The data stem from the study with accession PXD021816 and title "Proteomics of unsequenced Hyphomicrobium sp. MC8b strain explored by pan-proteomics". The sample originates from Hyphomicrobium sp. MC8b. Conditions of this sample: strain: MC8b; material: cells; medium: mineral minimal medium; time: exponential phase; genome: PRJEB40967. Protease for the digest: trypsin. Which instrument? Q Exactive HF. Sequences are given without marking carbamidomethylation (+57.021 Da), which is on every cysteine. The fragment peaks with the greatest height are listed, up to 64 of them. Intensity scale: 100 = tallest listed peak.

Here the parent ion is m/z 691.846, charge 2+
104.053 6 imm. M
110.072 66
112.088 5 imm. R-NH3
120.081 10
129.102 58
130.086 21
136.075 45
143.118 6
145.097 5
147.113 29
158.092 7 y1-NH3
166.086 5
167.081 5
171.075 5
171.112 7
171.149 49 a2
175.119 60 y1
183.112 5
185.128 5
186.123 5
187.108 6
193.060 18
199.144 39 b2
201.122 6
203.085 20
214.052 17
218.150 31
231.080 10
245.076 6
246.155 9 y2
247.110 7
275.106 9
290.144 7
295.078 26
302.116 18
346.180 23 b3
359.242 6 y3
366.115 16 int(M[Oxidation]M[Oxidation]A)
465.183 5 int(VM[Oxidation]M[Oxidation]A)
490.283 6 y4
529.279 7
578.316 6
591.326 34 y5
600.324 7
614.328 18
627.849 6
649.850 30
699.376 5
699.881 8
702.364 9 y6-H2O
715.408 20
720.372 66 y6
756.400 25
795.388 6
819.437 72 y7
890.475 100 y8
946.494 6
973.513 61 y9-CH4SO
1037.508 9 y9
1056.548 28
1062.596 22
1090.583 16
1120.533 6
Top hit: VVM[Oxidation]M[Oxidation]AVETMIAR
Match probability: 99%
PTMs: oxidation on M3 and oxidation on M4 | Elemental formula: C57H103N15O18S3 | Calculated mass: 1381.6768 Da | Intensity explained: 46% | Bond coverage: 10 of 11 | Order not shown by the fragments: none